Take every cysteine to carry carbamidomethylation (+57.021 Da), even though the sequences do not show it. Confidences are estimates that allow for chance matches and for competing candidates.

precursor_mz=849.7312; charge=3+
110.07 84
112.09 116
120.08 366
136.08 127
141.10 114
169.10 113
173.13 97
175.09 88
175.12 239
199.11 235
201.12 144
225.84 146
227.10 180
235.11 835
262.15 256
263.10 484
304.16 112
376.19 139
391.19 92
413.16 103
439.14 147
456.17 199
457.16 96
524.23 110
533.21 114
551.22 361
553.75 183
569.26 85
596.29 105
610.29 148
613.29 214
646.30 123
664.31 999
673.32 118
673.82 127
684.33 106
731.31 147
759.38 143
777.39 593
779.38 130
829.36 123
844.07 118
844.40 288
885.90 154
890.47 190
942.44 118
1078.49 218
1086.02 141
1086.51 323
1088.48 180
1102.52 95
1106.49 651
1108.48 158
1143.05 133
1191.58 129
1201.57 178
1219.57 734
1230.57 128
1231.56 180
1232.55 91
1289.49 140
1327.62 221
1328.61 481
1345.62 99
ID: DFLSCRPTEIPEN[-17.0265]DILLCESR (70%)
Labelled peaks: [(175.12, "y1"), (262.15, "y2"), (391.19, "y3"), (551.22, "y4"), (664.31, "y5"), (777.39, "y6"), (890.47, "y7"), (1102.52, "y9"), (1231.56, "y10"), (1328.61, "y11"), (1086.51, "y18++"), (1143.05, "y19++"), (263.10, "b2"), (376.19, "b3"), (1106.49, "b9"), (553.75, "b9++"), (1219.57, "b10"), (610.29, "b10++"), (829.36, "b14++"), (885.90, "b15++"), (942.44, "b16++"), (533.21, "y4-H2O"), (646.30, "y5-H2O"), (759.38, "y6-H2O"), (1088.48, "b9-H2O"), (1201.57, "b10-H2O"), (235.11, "a2"), (1078.49, "a9"), (1191.58, "a10"), (173.13, "LS-CO internal"), (199.11, "PT internal"), (201.12, "LS internal"), (227.10, "PE internal"), (439.14, "PEN[-17.0265]D internal"), (112.09, "R-NH3 immonium"), (120.08, "F immonium")]

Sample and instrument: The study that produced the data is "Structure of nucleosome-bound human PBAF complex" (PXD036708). The sample originates from Homo sapiens. Enzyme used for proteolysis: trypsin. Acquisition: HCD on Q Exactive.